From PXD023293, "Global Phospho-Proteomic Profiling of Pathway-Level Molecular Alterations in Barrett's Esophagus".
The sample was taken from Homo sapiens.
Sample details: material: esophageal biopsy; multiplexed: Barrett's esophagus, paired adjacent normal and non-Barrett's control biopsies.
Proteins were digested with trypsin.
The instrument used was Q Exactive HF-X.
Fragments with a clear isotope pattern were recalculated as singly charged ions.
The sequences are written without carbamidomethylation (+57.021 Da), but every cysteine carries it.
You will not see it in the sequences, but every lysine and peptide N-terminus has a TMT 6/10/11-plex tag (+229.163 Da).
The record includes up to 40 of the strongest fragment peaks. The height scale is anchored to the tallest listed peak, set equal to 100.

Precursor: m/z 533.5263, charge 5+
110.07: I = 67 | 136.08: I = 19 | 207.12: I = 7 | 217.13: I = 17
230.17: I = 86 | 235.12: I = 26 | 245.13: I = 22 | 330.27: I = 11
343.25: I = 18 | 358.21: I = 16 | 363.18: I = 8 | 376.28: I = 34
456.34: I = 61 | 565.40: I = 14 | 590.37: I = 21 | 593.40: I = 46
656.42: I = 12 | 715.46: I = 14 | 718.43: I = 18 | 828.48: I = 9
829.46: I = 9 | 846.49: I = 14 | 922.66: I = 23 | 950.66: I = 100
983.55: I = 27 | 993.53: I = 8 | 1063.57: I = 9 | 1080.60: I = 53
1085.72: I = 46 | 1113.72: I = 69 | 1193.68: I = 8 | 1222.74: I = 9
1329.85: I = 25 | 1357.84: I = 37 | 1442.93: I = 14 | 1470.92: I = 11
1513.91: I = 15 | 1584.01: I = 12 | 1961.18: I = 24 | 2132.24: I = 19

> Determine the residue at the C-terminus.
Lysine, written K.

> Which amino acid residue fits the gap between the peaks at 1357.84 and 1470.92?
The spacing of 113.08 matches leucine or isoleucine (L/I), whose residue mass is 113.08.

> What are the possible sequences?
  LLHKYPFILPHQQVDK | 99%

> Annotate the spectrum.
y1 at 376.28, y3 at 590.37, y4 at 718.43, y5 at 846.49, y6 at 983.55, y7 at 1080.60, y8 at 1193.68, b1 at 343.25, b2 at 456.34, b3 at 593.40, b4 at 950.66, b5 at 1113.72, b7 at 1357.84, b8 at 1470.92, b9 at 1584.01, y5-H2O at 828.48, y5-NH3 at 829.46, y7-NH3 at 1063.57, a3 at 565.40, a4 at 922.66, a5 at 1085.72, a7 at 1329.85, a8 at 1442.93, int(PH-CO) at 207.12, int(PF-CO) at 217.13, int(PH) at 235.12, int(PF) at 245.13, int(PFI) at 358.21, int(PHQ) at 363.18, H immonium at 110.07, Y immonium at 136.08, tag ion at 230.17

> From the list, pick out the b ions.
b1, b2, b3, b4, b5, b7, b8 and b9.

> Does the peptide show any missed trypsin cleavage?
missed=1; after K4.